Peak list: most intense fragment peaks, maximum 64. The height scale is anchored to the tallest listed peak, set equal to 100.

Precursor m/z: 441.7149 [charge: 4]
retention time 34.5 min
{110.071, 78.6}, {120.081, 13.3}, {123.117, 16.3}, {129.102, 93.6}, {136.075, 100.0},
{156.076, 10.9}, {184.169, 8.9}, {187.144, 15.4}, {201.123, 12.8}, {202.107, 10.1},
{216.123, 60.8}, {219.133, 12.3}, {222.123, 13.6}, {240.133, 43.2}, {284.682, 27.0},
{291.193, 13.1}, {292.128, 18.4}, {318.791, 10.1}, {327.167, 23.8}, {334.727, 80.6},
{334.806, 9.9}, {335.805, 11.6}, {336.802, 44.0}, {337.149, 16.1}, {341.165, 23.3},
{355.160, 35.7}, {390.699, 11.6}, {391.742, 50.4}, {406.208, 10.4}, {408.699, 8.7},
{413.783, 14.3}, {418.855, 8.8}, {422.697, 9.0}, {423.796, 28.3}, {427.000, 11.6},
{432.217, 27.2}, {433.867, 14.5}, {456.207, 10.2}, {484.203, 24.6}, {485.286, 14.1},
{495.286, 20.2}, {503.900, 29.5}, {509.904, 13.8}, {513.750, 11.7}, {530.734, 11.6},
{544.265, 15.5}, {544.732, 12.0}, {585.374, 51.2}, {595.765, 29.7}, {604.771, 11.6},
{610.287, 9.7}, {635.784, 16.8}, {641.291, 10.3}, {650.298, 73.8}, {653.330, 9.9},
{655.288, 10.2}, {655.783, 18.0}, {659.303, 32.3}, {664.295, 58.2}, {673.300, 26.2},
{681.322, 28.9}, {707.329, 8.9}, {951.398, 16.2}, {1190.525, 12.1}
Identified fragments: 219.133: y2 | 604.771: b10++ | 673.300: b11++ | 201.123: y2-H2O | 653.330: y6-NH3 | 327.167: y6-NH3++ | 240.133: b2-H2O | 355.160: b3-H2O | 484.203: b4-H2O | 1190.525: b10-H2O | 595.765: b10-H2O++ | 664.295: b11-H2O++ | 110.071: imm. H | 136.075: imm. Y
Best match: EKDEYACRVNHVTLS
Assignment confidence: uncertain

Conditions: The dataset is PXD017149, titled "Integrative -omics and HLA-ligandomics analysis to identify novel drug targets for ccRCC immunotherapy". Derived from Homo sapiens. Sample details: material: tumor tissue; clinical group: clear cell renal cell carcinoma; extract: HLA class II peptides (Tü39 and L243 immunoprecipitation). Digestion enzyme: none used. These are HCD spectra acquired on LTQ Orbitrap.